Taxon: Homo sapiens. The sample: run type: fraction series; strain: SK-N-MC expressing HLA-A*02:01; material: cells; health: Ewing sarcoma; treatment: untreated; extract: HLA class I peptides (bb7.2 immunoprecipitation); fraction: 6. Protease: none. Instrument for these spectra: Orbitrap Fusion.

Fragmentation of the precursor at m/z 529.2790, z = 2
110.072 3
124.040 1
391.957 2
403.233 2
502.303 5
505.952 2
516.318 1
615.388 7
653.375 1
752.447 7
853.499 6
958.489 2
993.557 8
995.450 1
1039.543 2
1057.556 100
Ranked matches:
1. GM(ox)THIVREV (99%)
Cleavages seen: 5 of 8 | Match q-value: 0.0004 | Protein: Large ribosomal subunit protein uL3 (RPL3, P39023) | Residues: 52-60 | Species: Homo sapiens
Assignments:
110.07: imm. H
403.23: y3
502.30: y4
615.39: y5
752.45: y6
853.50: y7
1057.56: p